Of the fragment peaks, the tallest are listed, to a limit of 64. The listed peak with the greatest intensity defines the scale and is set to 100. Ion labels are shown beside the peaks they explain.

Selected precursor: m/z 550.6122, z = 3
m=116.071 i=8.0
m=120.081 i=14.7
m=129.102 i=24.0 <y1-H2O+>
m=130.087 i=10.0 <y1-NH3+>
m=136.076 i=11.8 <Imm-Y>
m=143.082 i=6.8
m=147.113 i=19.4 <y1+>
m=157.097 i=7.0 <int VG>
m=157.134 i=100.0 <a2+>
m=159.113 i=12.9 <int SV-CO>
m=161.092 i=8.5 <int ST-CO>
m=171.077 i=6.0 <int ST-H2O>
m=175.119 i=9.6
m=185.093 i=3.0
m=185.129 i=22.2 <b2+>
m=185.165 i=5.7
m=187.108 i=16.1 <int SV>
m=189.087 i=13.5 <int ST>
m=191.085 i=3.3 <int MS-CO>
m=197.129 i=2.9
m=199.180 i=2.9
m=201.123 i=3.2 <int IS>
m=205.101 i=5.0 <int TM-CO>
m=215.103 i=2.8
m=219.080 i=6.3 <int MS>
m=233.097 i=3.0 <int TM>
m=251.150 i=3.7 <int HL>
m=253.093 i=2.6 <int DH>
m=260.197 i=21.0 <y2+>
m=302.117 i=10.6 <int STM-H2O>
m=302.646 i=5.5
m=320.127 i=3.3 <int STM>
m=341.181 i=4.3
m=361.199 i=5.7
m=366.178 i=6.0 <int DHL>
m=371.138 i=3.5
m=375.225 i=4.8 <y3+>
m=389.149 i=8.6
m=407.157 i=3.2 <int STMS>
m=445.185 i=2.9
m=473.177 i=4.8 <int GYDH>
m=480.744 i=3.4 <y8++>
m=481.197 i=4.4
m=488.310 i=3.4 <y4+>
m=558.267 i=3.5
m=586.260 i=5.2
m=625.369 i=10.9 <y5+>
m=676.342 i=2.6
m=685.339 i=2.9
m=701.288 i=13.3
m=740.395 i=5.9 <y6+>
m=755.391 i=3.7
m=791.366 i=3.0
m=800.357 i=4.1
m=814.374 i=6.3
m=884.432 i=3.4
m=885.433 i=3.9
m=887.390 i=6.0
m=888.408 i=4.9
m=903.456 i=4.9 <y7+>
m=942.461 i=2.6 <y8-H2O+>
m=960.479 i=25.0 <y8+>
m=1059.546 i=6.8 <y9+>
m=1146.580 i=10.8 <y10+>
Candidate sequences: {"AISTMSVGYDHLDLK": "near certain, 99%"}
Calculated monoisotopic mass: 1648.8131 Da | Precursor error: +1.0 ppm | Intensity explained: 72% | Backbone bonds with an ion: 11 of 14 | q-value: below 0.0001 | Protein: Glyoxylate reductase/hydroxypyruvate reductase (EmuJ_000332000, A0A068XTE4) | Protein positions: 71-85 | Organism: Echinococcus multilocularis | Precursor neutral mass: 1648.815 Da

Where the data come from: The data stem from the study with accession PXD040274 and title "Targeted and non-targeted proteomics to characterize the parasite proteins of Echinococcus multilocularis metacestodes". The sample analysed here came from Echinococcus multilocularis. Experimental condition: material: metacestode vesicle tissue; method: nanoLC C18, Q Exactive, data-dependent label-free. Protease used: trypsin. The experiment used HCD for fragmentation.